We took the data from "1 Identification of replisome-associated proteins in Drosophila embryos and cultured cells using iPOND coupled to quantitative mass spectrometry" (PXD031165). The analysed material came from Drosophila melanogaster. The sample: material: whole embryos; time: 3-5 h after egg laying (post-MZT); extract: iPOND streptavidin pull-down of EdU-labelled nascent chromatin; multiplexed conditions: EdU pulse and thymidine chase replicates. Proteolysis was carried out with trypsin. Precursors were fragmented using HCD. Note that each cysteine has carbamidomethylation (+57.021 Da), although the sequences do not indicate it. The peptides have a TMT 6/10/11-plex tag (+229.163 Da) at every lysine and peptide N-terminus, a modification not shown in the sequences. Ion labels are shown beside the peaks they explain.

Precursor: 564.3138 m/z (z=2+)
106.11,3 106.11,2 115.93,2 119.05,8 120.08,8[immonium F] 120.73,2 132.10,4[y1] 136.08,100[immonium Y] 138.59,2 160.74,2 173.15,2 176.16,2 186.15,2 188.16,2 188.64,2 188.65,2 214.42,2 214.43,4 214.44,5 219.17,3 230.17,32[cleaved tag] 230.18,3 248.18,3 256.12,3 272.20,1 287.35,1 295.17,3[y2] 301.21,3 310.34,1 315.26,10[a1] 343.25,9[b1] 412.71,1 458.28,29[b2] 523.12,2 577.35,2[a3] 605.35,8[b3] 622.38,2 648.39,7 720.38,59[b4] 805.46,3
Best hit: IDFDLYL, highly likely, 90%; LDFDIYL, less likely, 10%
Leucine and isoleucine cannot be told apart here.
PTMs: only the fixed ones
Explained intensity: 77%
Residues whose order the peaks leave open: none